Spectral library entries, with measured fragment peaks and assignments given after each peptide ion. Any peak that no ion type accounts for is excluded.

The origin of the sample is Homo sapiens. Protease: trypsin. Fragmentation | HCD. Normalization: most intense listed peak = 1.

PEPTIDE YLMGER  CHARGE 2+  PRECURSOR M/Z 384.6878
- 605.307=0.252 "y5"
- 492.224=1.000 "y4"
- 475.197=0.056 "y4-NH3"
- 361.183=0.172 "y3"
- 344.155=0.024 "y3-NH3"
- 304.160=0.011 "y2"
- 277.155=0.107 "b2"
- 249.160=0.495 "a2"
- 175.119=0.089 "y1"
- 158.092=0.016 "y1-NH3"
- 136.076=0.662 "immonium Y"
Match confidence: 99%

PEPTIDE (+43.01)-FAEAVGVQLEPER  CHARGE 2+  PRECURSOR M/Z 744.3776
- 1097.595=0.297 "y10"
- 1026.557=0.353 "y9"
- 927.490=1.000 "y8"
- 870.469=0.165 "y7"
- 771.401=0.287 "y6"
- 643.341=0.139 "y5"
- 618.293=0.080 "b6"
- 561.267=0.096 "b5"
- 530.257=0.125 "y4"
- 462.199=0.430 "b4"
- 401.215=0.475 "y3"
- 391.162=0.646 "b3"
- 384.187=0.160 "y3-NH3"
- 285.156=0.112 "internal GVQ"
- 272.124=0.139 "internal AEA"
- 262.119=0.400 "b2"
- 201.087=0.181 "internal AE"
- 191.082=0.268 "b1"
- 175.119=0.203 "y1"
- 163.087=0.172 "a1"
- 120.081=0.240 "immonium F"
Match confidence: 99%

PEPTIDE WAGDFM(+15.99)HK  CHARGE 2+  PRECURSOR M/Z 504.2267
- 821.367=0.253 "y7"
- 757.368=0.397 "y7-CH4SO"
- 750.330=0.448 "y6"
- 732.318=0.113 "y6-H2O"
- 686.331=0.700 "y6-CH4SO"
- 578.280=0.278 "y4"
- 514.282=0.355 "y4-CH4SO"
- 495.714=0.099 "prec-NH3++"
- 431.213=0.087 "y3"
- 284.174=0.297 "y2"
- 266.163=0.341 "y2-H2O"
- 258.126=0.174 "b2"
- 230.131=0.490 "a2"
- 159.093=1.000 "immonium W"
- 129.103=0.103 "y1-H2O"
- 120.082=0.184 "immonium F"
- 110.072=0.169 "immonium H"
Match confidence: 99%